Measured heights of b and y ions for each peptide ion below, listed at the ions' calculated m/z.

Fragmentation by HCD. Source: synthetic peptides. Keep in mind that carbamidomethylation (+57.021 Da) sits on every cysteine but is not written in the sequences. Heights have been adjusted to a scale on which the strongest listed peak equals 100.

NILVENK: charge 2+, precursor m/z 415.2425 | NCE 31
147.11 15 y1
228.13 25 b2
261.16 44 y2
301.68 2 y5^2
341.22 9 b3
390.20 29 y3
489.27 50 y4
602.35 100 y5

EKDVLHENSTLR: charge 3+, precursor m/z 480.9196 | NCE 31
175.12 17 y1
258.14 3 b2
288.20 6 y2
295.67 1 y5^2
360.19 1 y6^2
361.70 3 b6^2
373.17 3 b3
389.25 9 y3
428.72 87 y7^2
472.24 1 b4
476.28 23 y4
483.24 1 b8^2
485.26 48 y8^2
534.79 17 y9^2
585.32 2 b5
590.33 56 y5
592.31 100 y10^2
656.35 10 y11^2
719.37 74 y6
722.38 1 b6
856.43 22 y7
969.51 6 y8
1068.58 1 y9

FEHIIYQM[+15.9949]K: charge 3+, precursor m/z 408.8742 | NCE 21
147.11 4 y1
207.59 1 b3^2
211.61 1 y3^2
264.13 5 b4^2
277.12 2 b2
293.14 18 y4^2
294.15 13 y2
320.68 12 b5^2
349.68 7 y5^2
402.21 3 b6^2
414.18 56 b3
422.21 19 y3
466.24 3 b7^2
474.75 12 y7^2
527.26 62 b4
539.27 52 y8^2
585.27 100 y4
640.35 26 b5
698.35 20 y5
803.41 3 b6
811.44 9 y6

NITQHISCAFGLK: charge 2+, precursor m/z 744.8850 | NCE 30
147.11 51 y1
228.13 54 b2
260.20 15 y2
317.22 31 y3
329.18 19 b3
516.77 47 y9^2
594.30 32 b5
631.32 89 y11^2
695.35 17 y6
707.38 17 b6
782.39 100 y7
895.47 83 y8
1032.53 96 y9
1160.59 32 y10
1229.57 16 b11
1261.64 71 y11

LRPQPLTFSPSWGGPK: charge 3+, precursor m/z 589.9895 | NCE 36
147.11 13 y1
244.17 9 y2
248.16 12 b4^2
270.19 14 b2
296.68 33 b5^2
301.19 20 y3
353.22 7 b6^2
358.21 24 y4
364.69 23 y7^2
367.25 7 b3
403.75 18 b7^2
495.30 97 b4
544.29 28 y5
631.32 32 y6
705.44 14 b6
728.37 100 y7
806.49 23 b7
815.40 43 y8
962.47 22 y9
1063.52 22 y10